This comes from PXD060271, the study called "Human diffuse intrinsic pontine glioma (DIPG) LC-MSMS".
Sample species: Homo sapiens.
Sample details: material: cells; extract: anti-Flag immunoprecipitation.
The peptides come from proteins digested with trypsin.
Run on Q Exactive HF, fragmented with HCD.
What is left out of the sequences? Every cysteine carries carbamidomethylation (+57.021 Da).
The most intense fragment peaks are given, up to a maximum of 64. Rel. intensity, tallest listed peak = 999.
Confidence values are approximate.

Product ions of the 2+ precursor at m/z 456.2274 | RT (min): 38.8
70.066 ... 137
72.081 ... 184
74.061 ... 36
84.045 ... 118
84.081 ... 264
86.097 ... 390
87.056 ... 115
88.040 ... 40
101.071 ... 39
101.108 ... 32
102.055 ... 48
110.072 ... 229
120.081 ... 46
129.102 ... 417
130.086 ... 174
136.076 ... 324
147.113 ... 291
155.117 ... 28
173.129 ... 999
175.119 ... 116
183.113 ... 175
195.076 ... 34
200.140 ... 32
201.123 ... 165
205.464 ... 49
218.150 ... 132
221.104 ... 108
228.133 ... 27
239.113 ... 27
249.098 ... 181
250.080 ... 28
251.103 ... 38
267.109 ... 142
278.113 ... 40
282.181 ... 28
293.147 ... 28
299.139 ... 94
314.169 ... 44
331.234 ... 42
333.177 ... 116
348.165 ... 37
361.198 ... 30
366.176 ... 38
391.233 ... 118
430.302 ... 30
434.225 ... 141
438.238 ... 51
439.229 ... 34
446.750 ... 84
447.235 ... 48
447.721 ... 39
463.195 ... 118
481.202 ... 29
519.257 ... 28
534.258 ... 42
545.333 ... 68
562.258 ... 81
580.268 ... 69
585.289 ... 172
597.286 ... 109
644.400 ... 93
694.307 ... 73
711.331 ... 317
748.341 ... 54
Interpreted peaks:
- 147.11: y_1 +K
- 333.18: y_3 +GE
- 434.23: y_4 +T
- 597.29: y_5 +Y
- 711.33: y_6 +N
- 201.12: b_2 +SL
- 129.10: y_1-H2O
- 130.09: y_1-NH3
- 694.31: y_6-NH3
- 183.11: b_2-H2O
- 173.13: a_2
- 200.14: int(LN-CO)
- 228.13: int(LN)
- 278.11: int(NY)
- 74.06: Imm-T
- 84.05: Imm-E-H2O
- 84.08: Imm-K-NH3
- 86.10: Imm-L/I
- 87.06: Imm-N
- 101.11: Imm-K
- 102.06: Imm-E
- 136.08: Imm-Y
Sequence: SLNYTGEK
Assignment confidence: near certain
Modifications: none
Formula: C39H62N10O15
Explained intensity: 59%
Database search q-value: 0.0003
Neutral mass: 910.440 Da